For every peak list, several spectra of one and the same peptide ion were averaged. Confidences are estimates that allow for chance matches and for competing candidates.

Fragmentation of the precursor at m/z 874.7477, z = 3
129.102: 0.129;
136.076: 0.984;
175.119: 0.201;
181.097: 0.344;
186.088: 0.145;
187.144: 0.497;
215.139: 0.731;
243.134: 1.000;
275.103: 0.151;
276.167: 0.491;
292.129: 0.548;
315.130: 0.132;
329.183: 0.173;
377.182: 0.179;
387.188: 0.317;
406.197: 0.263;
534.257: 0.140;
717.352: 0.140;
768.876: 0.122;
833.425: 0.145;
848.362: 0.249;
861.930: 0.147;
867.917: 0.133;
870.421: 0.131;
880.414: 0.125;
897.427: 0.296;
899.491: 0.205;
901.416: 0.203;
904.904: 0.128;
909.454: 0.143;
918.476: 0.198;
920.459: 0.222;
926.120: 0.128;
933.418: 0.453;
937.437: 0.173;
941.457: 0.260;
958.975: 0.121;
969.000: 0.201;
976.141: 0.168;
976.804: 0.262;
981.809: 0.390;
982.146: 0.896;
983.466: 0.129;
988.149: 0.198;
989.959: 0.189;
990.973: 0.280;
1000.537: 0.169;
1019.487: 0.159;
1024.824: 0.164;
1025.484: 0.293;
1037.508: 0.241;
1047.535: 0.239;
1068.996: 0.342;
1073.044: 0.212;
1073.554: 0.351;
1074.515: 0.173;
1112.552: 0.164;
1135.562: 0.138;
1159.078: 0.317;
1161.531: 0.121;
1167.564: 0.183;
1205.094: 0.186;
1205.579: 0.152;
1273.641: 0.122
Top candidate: SGLEVSALGLGC[Carbamidomethyl]M[Oxidation]GLSHGYGPATDTR
ID confidence: high, 99%
Other contenders: none in contention
Matched intensity: 28%
Bond coverage: 13 of 25
Residues the ladder does not order: S1-E4, G11-L15, S16-H17, G20-D24
Peak assignments:
immonium Y 136.08
y2 276.17
y18^2 933.42
y21^2 1069.00
b4 387.19
y20^2 1025.48
y16^2 848.36
y18-64^2 901.42
y1 175.12
y19^2 989.96
int SALG 329.18
y9 937.44
y7 717.35
y17^2 904.90
y8 880.41
y11 1161.53

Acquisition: Sample: Escherichia coli. Fragmentation by HCD.